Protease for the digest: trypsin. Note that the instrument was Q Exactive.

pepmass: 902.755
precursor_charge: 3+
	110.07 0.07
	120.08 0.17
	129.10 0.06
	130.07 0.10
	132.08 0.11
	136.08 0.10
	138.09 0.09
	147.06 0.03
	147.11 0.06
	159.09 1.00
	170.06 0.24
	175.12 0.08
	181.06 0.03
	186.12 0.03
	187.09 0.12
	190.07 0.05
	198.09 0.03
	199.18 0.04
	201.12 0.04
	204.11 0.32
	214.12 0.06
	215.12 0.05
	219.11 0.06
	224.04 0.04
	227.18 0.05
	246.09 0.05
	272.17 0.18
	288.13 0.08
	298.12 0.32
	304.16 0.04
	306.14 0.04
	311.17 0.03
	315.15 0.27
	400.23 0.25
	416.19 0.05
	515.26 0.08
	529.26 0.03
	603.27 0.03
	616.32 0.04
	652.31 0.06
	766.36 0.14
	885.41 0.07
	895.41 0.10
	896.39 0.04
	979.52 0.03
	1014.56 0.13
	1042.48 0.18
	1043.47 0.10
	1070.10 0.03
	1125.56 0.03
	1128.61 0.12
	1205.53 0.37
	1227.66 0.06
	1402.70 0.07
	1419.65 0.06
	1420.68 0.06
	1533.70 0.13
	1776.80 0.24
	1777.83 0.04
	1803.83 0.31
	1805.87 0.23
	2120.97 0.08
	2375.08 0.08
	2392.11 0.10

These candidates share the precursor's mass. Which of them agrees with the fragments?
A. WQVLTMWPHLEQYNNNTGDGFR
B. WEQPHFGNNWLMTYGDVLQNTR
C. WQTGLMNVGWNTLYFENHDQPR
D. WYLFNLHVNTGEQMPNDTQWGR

Best fit: C
b and y ions matched to peaks: 5 for A, 1 for B, 17 for C and 1 for D.

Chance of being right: 99%
Matched peaks: 110.07 -> immonium H, 120.08 -> immonium F, 136.08 -> immonium Y, 159.09 -> immonium W, 175.12 -> y1, 186.12 -> int(NV-CO), 214.12 -> int(NV), 246.09 -> int(MN), 272.17 -> y2, 298.12 -> b2-NH3, 315.15 -> b2, 400.23 -> y3, 416.19 -> b3, 515.26 -> y4, 603.27 -> y9++, 652.31 -> y5, 766.36 -> y6, 895.41 -> y7, 1042.48 -> y8, 1205.53 -> y9, 1419.65 -> y11, 1533.70 -> y12, 1776.80 -> y14, 2120.97 -> y17, 2375.08 -> y20-NH3, 2392.11 -> y20